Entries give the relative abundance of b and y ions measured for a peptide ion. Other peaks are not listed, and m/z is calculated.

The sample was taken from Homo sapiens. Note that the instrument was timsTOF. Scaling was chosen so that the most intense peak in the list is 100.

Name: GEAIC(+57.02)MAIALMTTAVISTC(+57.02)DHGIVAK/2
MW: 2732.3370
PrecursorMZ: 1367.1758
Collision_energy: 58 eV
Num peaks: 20
317.218 27 y_3
430.302 100 y_4
487.324 61 y_5
624.383 29 y_6
662.264 71 b_6
733.301 24 b_7
846.385 77 b_8
899.440 40 y_8
917.422 26 b_9
1000.488 51 y_9
1030.506 49 b_10
1087.520 39 y_10
1161.547 49 b_11
1200.604 45 y_11
1262.594 34 b_12
1299.673 73 y_12
1363.642 55 b_13
1370.710 28 y_13
1471.757 21 y_14
1572.805 34 y_15

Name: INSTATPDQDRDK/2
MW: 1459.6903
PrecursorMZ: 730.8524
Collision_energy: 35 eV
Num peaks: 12
315.166 14 b_3
416.214 44 b_4
418.241 39 y_3
487.251 49 b_5
588.299 31 b_6
661.326 55 y_5
800.378 18 b_8
873.406 100 y_7
974.454 46 y_8
1045.491 35 y_9
1146.539 15 y_10
1233.571 54 y_11

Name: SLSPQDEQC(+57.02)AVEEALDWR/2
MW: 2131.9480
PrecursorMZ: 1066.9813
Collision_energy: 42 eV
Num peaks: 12
476.225 100 y_3
589.309 79 y_4
628.294 61 b_6
660.346 32 y_5
757.336 55 b_7
789.389 94 y_6
918.432 66 y_7
1017.500 56 y_8
1116.463 38 b_10
1215.531 58 b_11
1473.616 69 b_13
1505.669 49 y_12

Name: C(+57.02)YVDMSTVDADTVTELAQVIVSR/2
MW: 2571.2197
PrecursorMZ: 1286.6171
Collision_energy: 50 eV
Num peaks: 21
262.151 100 y_2
361.219 67 y_3
423.170 54 b_3
474.303 90 y_4
538.197 35 b_4
573.372 75 y_5
669.237 85 b_5
701.430 47 y_6
756.269 93 b_6
772.468 55 y_7
857.317 66 b_7
885.552 72 y_8
956.385 39 b_8
1014.594 56 y_9
1071.412 37 b_9
1115.642 65 y_10
1142.449 30 b_10
1214.710 52 y_11
1257.476 46 b_11
1457.592 73 b_13
1501.822 26 y_14

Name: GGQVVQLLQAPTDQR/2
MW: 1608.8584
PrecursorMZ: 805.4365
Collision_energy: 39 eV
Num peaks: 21
243.109 29 b_3
303.178 34 y_2
342.177 40 b_4
418.204 25 y_3
441.246 43 b_5
519.252 12 y_4
569.304 41 b_6
616.305 79 y_5
682.388 50 b_7
687.342 100 y_6
795.472 44 b_8
815.401 27 y_7
923.531 49 b_9
928.485 45 y_8
994.568 32 b_10
1041.569 32 y_9
1091.621 15 b_11
1169.627 27 y_10
1192.668 25 b_12
1268.696 22 y_11
1367.764 38 y_12

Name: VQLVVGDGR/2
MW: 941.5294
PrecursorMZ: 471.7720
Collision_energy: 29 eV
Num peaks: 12
228.134 7 b_2
232.140 16 y_2
341.218 13 b_3
347.167 3 y_3
404.189 7 y_4
440.287 7 b_4
503.257 36 y_5
602.326 27 y_6
711.404 3 b_7
715.410 100 y_7
768.425 4 b_8
843.468 10 y_8

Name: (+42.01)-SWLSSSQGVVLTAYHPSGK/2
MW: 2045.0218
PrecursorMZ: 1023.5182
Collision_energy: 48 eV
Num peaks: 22
291.166 11 y_3
316.129 100 b_2
388.219 38 y_4
429.213 21 b_3
516.245 50 b_4
525.278 74 y_5
603.277 17 b_5
688.341 26 y_6
690.309 26 b_6
759.378 53 y_7
818.368 25 b_7
860.426 56 y_8
875.389 55 b_8
973.510 39 y_9
974.458 55 b_9
1072.579 80 y_10
1073.526 30 b_10
1186.610 24 b_11
1228.668 86 y_12
1356.727 13 y_13
1443.759 30 y_14
1530.791 34 y_15

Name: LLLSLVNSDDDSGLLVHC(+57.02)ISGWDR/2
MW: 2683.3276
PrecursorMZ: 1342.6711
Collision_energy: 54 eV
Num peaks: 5
620.279 58 y_5
753.487 65 b_7
893.393 100 y_7
1030.452 42 y_8
1329.653 72 b_13